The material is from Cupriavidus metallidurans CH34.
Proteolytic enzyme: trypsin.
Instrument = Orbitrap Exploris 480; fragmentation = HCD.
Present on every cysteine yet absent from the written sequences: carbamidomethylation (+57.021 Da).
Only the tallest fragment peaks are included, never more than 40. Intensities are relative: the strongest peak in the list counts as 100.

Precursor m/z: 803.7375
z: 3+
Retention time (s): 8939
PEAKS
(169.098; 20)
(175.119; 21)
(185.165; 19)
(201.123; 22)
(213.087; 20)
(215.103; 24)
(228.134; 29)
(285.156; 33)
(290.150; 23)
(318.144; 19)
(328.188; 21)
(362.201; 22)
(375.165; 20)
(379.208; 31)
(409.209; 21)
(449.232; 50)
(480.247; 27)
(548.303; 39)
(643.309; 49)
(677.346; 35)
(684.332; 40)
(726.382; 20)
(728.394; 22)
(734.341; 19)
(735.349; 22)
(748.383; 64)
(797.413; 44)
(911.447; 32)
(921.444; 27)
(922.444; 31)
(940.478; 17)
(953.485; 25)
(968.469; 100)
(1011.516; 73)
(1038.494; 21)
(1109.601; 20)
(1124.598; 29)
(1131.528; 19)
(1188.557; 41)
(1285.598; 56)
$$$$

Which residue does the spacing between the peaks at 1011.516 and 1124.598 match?
Peak-to-peak difference 113.082; matches leucine or isoleucine (L/I), residue mass 113.084.

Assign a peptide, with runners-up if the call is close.
APDPVGFLVDLPGYGYAEVSGSAK [confident, 99%]

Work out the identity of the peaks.
y4 362.201, y5 449.232, y6 548.303, y7 677.346, y8 748.383, y9 911.447, y10 968.469, y11 1131.528, y12 1188.557, y13 1285.598, y13(2+) 643.309, b2 169.098, b5 480.247, b7 684.332, b8 797.413, b10 1011.516, b11 1124.598, y2-17 201.123, PD internal 213.087, VD internal 215.103, PGY internal 318.144, LVD internal 328.188, PGYG internal 375.165, PDPV internal 409.209

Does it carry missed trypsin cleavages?
No site was missed.

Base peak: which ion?
The peak at m/z 968.469 comes from y10, that is, the last 10 residues (GYAEVSGSAK), charge 1+.